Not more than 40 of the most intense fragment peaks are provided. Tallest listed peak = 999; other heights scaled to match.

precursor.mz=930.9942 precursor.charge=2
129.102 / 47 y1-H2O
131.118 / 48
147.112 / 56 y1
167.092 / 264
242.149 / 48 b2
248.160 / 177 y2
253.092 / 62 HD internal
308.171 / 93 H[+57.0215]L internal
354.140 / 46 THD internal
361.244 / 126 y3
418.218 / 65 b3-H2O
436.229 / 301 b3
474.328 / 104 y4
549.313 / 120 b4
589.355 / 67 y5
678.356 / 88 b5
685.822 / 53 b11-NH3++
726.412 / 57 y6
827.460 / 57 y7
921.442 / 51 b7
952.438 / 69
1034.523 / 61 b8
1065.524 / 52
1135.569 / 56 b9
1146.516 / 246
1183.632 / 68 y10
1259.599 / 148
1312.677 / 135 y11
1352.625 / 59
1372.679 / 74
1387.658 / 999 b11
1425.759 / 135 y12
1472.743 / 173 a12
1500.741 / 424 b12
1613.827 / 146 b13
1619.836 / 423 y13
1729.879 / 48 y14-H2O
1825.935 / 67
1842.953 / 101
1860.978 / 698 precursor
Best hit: LQH[+57.0215]LENELTHDIITK
Estimated probability: 0.85
Could also be: n/a
Modified residues: carbamidomethylation on H3; Share of listed intensity explained: 82%; Cleavages seen: 12 of 14; Observed mass: 1859.974 Da; Order not shown by the fragments: L1-Q2, N6-E7

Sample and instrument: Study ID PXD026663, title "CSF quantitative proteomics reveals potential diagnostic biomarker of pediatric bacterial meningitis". Species of origin: Homo sapiens. Sample details: material: cerebrospinal fluid. The digestion used trypsin. Run on Q Exactive. Charge deconvolution was applied to those fragments whose charge was readable.